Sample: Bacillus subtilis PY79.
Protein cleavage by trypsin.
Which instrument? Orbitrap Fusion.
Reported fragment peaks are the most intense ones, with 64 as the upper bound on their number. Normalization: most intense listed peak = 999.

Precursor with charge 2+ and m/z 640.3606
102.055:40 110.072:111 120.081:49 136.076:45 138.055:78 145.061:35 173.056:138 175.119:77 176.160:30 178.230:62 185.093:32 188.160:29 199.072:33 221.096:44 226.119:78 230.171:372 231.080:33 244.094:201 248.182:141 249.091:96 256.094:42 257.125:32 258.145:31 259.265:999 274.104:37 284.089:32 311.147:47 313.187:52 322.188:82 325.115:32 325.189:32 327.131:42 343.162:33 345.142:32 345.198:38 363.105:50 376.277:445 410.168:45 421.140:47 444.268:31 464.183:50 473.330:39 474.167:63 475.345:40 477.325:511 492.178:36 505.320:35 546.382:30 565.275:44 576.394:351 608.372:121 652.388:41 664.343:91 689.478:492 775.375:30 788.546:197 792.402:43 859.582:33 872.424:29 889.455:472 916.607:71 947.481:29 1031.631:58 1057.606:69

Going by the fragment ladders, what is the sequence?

At charge 2+, a precursor m/z of 640.3606 gives a neutral mass of 1278.707 Da.

The y ions, taken from the C-terminus, build up from water plus a proton (19.018):
y1 376.277: +357.259 = K(+229.16)
y2 477.325: +101.048 = T
y3 576.394: +99.069 = V
y4 689.478: +113.084 = L/I
y5 788.546: +99.068 = V
y6 859.582: +71.036 = A
y7 916.607: +57.025 = G
y8 1031.631: +115.024 = D
Delta (MH+ - last y): 248.08 = a gap that could be M(+15.99) + T

b series, N-terminal end first, starting from the mass of a proton (1.007):
b2 249.091: +248.084 = a gap that could be M(+15.99) + T
b4 421.140: +172.049 = a gap that could be D + G
b5 492.178: +71.038 = A

Putting the steps together: <248.084>DGAVLVTK[TMT6plex]. This is not a full sequence. Each L may be isoleucine.

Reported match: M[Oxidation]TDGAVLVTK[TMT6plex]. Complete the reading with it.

The gap of 248.084 is M[Oxidation]T, calculated 248.083.
Peptide mass: 1278.706 Da (calculated).

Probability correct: 99%
Ion assignments: {"b2-CH4SO+": 185.093, "a2+": 221.096, "tag ion": 230.171, "b2-H2O+": 231.080, "internal-DGA": 244.094, "b2+": 249.091, "internal-TDG-H2O": 256.094, "internal-TDG": 274.104, "internal-DGAV": 343.162, "internal-TDGA": 345.142, "y1+": 376.277, "b4+": 421.140, "a5+": 464.183, "b5-H2O+": 474.167, "y2+": 477.325, "b5+": 492.178, "y3+": 576.394, "y4+": 689.478, "y5+": 788.546, "y6+": 859.582, "y7+": 916.607, "y8+": 1031.631}